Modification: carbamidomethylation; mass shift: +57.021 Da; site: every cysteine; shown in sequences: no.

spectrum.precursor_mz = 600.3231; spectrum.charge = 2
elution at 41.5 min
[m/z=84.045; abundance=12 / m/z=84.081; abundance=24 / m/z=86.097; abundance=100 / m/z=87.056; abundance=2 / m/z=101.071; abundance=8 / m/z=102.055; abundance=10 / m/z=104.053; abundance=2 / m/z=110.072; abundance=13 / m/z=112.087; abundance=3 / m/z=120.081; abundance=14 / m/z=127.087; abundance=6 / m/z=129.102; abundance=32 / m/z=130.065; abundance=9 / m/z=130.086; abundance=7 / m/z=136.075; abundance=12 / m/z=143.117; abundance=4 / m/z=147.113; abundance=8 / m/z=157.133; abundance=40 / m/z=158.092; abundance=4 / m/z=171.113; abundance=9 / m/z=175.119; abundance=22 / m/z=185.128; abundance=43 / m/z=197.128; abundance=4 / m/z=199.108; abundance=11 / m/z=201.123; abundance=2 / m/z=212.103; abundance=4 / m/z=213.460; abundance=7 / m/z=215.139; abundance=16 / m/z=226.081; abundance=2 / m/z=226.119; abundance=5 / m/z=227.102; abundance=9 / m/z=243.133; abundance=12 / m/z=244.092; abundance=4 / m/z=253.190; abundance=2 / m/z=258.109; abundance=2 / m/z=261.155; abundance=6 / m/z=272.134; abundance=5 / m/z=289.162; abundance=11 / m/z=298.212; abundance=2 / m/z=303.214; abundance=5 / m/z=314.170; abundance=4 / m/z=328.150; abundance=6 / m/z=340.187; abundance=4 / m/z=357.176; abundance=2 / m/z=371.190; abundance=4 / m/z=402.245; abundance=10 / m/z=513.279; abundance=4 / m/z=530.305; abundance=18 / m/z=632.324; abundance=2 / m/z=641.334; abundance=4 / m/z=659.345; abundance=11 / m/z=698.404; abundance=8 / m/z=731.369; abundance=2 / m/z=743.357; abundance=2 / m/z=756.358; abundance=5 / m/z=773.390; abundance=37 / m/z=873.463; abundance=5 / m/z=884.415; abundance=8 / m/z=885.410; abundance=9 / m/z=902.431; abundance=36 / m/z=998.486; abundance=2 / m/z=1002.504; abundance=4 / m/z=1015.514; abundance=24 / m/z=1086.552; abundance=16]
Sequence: LALENEQLNR, very high, 99%
Modifications: none; Chemical formula: C50H86N16O18; Mass error: +0.9 ppm; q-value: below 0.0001; Measured neutral mass: 1198.632 Da; Order not fixed by the main ion series: none
Identified fragments: 86.097 imm(L/I), 185.128 b2+, 157.133 a2+, 773.390 y6+, 902.431 y7+, 1015.514 y8+, 175.119 y1+, 530.305 y4+, 215.139 internal-LE-CO, 1086.552 y9+, 84.045 imm(E-H2O), 243.133 internal-LE, 659.345 y5+, 289.162 y2+, 402.245 y3+, 102.055 imm(E), 885.410 y7-NH3+, 101.071 imm(Q), 884.415 y7-H2O+, 756.358 y6-NH3+, 272.134 y2-NH3+, 371.190 internal-EQL, 244.092 internal-EN, 158.092 y1-NH3+, 314.170 internal-ALE, 641.334 y5-H2O+, 513.279 y4-NH3+, 112.087 imm(R-NH3), 298.212 b3+, 258.109 internal-EQ, 357.176 internal-LEN, 998.486 y8-NH3+, 226.081 internal-EN-H2O, 87.056 imm(N)

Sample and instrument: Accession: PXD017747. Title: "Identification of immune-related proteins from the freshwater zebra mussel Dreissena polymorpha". The biological source of the sample is Dreissena polymorpha. Enzymatic digestion was performed using trypsin. For these measurements the instrument was Q Exactive HF.